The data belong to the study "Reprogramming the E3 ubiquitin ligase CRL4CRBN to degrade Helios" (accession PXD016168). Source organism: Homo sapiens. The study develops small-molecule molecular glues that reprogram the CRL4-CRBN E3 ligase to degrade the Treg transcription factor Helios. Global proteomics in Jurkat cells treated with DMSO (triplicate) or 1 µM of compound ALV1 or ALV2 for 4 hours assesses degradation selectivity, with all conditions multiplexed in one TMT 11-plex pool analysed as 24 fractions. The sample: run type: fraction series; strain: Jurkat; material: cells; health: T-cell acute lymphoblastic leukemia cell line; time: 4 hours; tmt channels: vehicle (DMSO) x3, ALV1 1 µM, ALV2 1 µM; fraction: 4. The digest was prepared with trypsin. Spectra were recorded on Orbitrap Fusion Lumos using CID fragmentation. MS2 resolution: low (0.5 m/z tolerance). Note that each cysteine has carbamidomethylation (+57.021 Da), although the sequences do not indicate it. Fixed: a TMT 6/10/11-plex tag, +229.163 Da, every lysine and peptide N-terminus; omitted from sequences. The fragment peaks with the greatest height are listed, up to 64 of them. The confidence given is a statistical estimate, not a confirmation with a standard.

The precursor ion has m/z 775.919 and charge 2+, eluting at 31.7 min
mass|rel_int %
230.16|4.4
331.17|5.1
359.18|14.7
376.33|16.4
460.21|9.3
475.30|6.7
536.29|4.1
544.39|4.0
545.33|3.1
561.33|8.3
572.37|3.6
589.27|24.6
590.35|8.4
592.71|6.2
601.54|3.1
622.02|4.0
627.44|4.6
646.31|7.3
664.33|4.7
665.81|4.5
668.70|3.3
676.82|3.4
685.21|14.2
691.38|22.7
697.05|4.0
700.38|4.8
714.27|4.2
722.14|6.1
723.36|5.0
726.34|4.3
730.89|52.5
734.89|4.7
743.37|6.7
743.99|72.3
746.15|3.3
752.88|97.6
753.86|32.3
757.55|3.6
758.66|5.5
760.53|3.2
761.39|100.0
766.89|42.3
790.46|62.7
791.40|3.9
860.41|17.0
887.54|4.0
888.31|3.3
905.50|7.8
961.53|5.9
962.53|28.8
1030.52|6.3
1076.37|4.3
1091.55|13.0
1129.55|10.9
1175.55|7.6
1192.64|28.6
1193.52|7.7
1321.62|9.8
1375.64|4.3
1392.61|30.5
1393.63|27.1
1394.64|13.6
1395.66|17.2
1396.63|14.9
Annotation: 376.33 -> y1, 475.30 -> y2, 590.35 -> y3, 691.38 -> y4, 790.46 -> y5, 905.50 -> y6, 962.53 -> y7, 1091.55 -> y8, 1192.64 -> y9, 359.18 -> b1, 460.21 -> b2, 589.27 -> b3, 646.31 -> b4, 761.39 -> b5, 860.41 -> b6, 961.53 -> b7, 1076.37 -> b8, 572.37 -> y3-H2O, 887.54 -> y6-H2O, 743.37 -> b5-H2O, 331.17 -> a1, 561.33 -> a3, 766.89 -> p-H2O++, 791.40 -> y5 13C, 1193.52 -> y9 13C
Top hit: ETEGDVTS[Formyl]VK
Confidence in the match: 90%
Also possible: none close
Modified residues: formylation on S8 | Monoisotopic mass: 1549.8241 Da | Explained intensity: 47% | Backbone bonds with an ion: 9 of 9 | Protein's organism: Homo sapiens | Neutral mass: 1549.823 Da | Order taken from the database: none